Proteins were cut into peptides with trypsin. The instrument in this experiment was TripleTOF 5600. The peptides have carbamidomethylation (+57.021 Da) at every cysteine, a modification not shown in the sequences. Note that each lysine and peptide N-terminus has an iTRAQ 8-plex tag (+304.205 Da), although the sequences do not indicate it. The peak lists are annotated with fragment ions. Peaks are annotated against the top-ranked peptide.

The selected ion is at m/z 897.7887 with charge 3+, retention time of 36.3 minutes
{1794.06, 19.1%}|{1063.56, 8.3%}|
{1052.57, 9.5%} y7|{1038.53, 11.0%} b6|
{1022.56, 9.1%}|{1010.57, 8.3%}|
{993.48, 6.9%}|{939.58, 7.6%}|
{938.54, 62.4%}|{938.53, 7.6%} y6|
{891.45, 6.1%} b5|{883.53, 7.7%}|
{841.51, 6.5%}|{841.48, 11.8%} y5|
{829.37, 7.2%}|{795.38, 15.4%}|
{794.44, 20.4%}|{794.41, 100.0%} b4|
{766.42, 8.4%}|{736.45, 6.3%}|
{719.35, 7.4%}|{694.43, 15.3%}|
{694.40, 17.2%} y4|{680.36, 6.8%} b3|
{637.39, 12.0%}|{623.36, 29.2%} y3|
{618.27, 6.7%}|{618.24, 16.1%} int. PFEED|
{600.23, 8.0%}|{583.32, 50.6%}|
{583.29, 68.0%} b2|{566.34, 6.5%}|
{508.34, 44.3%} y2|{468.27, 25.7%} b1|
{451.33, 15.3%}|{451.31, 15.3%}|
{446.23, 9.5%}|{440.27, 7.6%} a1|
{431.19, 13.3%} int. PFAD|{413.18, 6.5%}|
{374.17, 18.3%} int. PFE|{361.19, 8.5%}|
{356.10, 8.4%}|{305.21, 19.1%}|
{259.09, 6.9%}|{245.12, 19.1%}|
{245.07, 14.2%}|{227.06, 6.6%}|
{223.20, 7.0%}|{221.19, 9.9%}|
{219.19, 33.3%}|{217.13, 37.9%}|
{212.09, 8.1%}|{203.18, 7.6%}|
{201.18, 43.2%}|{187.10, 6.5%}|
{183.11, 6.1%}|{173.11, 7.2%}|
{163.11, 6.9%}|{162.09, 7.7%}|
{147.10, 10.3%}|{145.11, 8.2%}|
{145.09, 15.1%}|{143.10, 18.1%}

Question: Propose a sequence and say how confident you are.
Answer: YDPNPFEEDEVNPFADGK, probability 99%

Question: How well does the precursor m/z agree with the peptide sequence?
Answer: We calculate m/z 897.7727, so the error is +17.9 ppm.